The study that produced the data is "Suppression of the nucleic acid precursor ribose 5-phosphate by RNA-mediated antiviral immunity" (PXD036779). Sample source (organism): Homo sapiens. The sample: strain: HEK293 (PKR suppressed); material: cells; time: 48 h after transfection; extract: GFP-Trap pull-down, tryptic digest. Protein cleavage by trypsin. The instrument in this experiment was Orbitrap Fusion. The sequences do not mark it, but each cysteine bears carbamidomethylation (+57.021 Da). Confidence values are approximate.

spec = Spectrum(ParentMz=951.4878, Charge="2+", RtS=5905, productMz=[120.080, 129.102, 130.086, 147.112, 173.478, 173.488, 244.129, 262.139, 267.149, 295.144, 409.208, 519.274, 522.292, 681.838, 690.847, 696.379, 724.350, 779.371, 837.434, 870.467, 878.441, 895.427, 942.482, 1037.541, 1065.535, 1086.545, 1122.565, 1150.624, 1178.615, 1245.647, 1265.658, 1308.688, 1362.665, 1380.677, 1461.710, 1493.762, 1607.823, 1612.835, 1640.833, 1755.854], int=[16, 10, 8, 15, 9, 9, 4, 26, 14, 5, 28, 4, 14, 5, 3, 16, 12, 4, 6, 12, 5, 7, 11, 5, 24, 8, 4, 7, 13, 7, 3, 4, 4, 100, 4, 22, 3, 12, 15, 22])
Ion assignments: immonium F at 120.08, y(1)-H2O at 129.10, y(1)-NH3 at 130.09, y(1) at 147.11, y(2)-H2O at 244.13, y(2) at 262.14, a(2) at 267.15, b(2) at 295.14, y(3) at 409.21, y(4) at 522.29, b(12)-H2O^2 at 681.84, b(12)^2 at 690.85, y(12)^2 at 696.38, y(6) at 724.35, y(7) at 837.43, b(7) at 895.43, prec-H2O^2 at 942.48, a(9) at 1037.54, b(9) at 1065.54, y(10) at 1122.57, a(10) at 1150.62, b(10) at 1178.62, b(11) at 1265.66, b(12)-H2O at 1362.67, b(12) at 1380.68, b(13) at 1493.76, y(14) at 1607.82, a(14) at 1612.84, b(14) at 1640.83, b(15) at 1755.85
Best hit: FFTDLRDGIISDIFDK (confident)
PTMs: none
Calculated mass: 1900.9571 Da
Precursor error: +2.1 ppm
Share of listed intensity explained: 87%
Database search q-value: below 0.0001
From protein: Interferon-induced, double-stranded RNA-activated protein kinase (EIF2AK2, P19525)
Residues: 494-509
Protein's organism: Homo sapiens